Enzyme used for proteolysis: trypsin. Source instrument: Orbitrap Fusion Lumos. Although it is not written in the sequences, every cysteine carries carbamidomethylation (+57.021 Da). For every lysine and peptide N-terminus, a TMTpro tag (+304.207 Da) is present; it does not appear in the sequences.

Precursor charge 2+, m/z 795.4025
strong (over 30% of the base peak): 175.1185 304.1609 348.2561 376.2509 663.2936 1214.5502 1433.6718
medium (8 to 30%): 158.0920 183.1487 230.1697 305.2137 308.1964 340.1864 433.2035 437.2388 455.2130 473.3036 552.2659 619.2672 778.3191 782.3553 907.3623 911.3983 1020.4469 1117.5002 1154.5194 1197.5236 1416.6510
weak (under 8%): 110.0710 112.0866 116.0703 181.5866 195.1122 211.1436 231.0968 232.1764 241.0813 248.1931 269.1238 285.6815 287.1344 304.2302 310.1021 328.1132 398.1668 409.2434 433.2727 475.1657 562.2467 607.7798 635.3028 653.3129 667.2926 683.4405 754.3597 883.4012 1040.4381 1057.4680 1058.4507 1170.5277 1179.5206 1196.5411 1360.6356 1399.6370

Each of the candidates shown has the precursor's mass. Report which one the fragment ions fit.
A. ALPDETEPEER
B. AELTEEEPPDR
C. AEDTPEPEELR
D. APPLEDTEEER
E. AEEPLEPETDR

D, namely APPLEDTEEER. The b and y ion matches total 6 for A, 4 for B, 4 for C, 14 for D and 4 for E.

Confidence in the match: secure
Peak assignments: imm R-NH3 at 112.0866, y1-NH3 at 158.0920, y1 at 175.1185, int PL-CO at 183.1487, int PP at 195.1122, int PL at 211.1436, int TE at 231.0968, y2-NH3 at 287.1344, y2 at 304.1609, whole tag at 305.2137, int PPL at 308.1964, int PLE at 340.1864, a1 at 348.2561, b1 at 376.2509, y3 at 433.2035, int PPLE at 437.2388, int PLED at 455.2130, b2 at 473.3036, int EDTE at 475.1657, int PPLED at 552.2659, y4 at 562.2467, y10(2+) at 607.7798, int PPLEDT at 653.3129, y5 at 663.2936, b4 at 683.4405, y6 at 778.3191, y7 at 907.3623, y8 at 1020.4469, y9 at 1117.5002, y10-H2O at 1196.5411, y10-NH3 at 1197.5236, y10 at 1214.5502